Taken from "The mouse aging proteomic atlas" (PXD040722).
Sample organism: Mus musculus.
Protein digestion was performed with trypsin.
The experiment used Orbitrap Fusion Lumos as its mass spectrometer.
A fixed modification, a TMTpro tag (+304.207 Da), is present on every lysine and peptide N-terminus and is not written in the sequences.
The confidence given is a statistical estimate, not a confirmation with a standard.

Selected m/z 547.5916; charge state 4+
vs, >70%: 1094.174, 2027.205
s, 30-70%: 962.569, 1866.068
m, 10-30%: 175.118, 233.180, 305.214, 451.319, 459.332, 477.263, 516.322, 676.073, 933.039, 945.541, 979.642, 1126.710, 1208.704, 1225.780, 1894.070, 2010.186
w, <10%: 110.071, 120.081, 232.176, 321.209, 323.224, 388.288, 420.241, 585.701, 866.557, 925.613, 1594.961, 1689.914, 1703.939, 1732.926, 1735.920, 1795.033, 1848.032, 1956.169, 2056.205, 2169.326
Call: EKIFVPNKGSR (confidence 0.99)
Modified residues: only the fixed ones | Elemental formula: C81[13C]21H170N20[15N]6O25 | Calculated mass: 2186.3357 Da | Intensity explained: 36% | Bonds covered: 5 of 10 | Source protein: Collagen alpha-1(XII) chain (Col12a1, Q60847) | Residues: 528-538 | Order not fixed by the main ion series: E1-K2, P6-S10
Peak assignments: {"Imm-F": 120.081, "y1": 175.118, "intact tag": 305.214, "b2": 866.557, "y6-NH3": 945.541, "y6": 962.569, "b3": 979.642, "p 2+": 1094.174, "b4": 1126.710, "y8": 1208.704, "b5": 1225.780}